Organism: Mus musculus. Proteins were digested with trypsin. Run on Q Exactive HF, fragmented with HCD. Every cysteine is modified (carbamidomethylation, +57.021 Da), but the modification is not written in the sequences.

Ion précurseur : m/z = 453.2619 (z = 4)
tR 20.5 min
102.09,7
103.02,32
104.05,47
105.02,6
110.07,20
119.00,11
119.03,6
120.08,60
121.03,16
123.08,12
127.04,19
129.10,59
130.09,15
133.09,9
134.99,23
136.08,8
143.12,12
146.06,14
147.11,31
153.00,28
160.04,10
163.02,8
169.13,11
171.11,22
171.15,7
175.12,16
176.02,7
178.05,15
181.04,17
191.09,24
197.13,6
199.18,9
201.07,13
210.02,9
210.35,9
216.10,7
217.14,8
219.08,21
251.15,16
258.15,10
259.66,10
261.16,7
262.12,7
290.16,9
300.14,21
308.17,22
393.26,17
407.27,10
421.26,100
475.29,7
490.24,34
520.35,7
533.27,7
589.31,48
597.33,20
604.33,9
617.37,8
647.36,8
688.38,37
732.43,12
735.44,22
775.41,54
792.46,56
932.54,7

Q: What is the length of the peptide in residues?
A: It has 16 residues.

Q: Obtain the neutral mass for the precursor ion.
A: 1809.018 Da, found by subtracting 1.00728 from the m/z and multiplying the difference by 4.

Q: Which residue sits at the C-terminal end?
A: It is lysine (K).

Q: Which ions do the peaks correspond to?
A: 147.11 is y1 +K; 475.29 is y4 +AKE; 604.33 is y5 +E; 732.43 is y6 +K; 932.54 is y8 +TV; 597.33 is y10^2 +FN; 251.15 is b2 +HL; 308.17 is b3 +G; 421.26 is b4 +L; 259.66 is b5^2 +P; 617.37 is b6 +V; 129.10 is y1-H2O; 130.09 is y1-NH3; 258.15 is y2-H2O; 290.16 is b3-H2O; 393.26 is a4; 110.07 is H immonium; 120.08 is F immonium

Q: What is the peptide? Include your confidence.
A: HLGLPVFNTVKEAKEK 0.99

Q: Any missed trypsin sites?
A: Uncut after K11 and K14; total 2.

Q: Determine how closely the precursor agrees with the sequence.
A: With a calculated m/z of 453.2610, the error comes to +2.0 ppm.

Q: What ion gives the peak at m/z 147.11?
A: The identity of the m/z 147.11 peak is y1: the last residue (K), charge 1+.

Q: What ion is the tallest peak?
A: The peak at m/z 421.26 belongs to b4, i.e. the first 4 residues (HLGL), charge 1+.